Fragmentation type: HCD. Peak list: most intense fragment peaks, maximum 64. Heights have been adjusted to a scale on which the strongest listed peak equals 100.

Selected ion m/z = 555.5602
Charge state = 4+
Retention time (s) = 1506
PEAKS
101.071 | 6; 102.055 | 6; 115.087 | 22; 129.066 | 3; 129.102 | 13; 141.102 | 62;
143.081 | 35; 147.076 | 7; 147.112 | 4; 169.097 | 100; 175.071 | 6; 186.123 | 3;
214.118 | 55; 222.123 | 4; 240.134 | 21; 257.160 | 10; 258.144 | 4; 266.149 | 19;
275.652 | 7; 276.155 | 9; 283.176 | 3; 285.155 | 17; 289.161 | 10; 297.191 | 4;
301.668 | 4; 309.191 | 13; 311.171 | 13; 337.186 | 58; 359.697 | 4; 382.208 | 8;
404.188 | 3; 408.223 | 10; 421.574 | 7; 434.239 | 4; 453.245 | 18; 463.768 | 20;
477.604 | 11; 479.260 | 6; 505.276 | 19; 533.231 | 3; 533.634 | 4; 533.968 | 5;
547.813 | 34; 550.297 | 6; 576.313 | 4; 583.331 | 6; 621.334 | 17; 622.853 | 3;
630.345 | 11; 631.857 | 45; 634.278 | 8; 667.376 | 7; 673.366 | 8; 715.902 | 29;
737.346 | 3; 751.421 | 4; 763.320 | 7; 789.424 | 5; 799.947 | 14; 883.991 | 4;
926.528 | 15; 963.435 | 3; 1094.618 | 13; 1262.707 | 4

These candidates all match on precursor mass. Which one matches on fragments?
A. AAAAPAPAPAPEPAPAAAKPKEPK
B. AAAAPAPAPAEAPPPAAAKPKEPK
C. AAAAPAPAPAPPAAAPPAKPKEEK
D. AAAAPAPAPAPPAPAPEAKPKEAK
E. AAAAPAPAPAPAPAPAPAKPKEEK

The answer is E. For the b and y ions, the match counts are 16 for A, 15 for B, 23 for C, 17 for D and 26 for E.

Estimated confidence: almost certain, 99%
Explained peaks: 102.055 = imm. E; 115.087 = a2; 129.102 = y1-H2O; 141.102 = internal AP-CO; 143.081 = b2; 147.112 = y1; 169.097 = internal AP; 186.123 = a3; 214.118 = b3; 240.134 = internal AAP; 257.160 = a4; 258.144 = y2-H2O; 266.149 = internal PAP; 276.155 = y2; 285.155 = b4; 297.191 = internal PAK; 311.171 = internal AAAP; 337.186 = internal APAP; 382.208 = b5; 421.574 = y12+++; 434.239 = internal PAPAP; 453.245 = b6; 463.768 = y8++; 477.604 = y14+++; 505.276 = internal PAPAPA; 533.634 = y16+++; 533.968 = y16+++ iso1; 547.813 = y10++; 550.297 = b7; 583.331 = y11++; 621.334 = b8; 622.853 = y12-H2O++; 630.345 = y5; 631.857 = y12++; 667.376 = y13++; 715.902 = y14++; 751.421 = y15++; 789.424 = b10; 799.947 = y16++; 883.991 = y18++; 926.528 = y8; 1094.618 = y10; 1262.707 = y12
Probably co-isolated: SSQDGKVTVETEDNR [z=3] - 175.071 = b2; 289.161 = y2; 404.188 = y3; 533.231 = y4; 634.278 = y5; 763.320 = y6; 963.435 = y8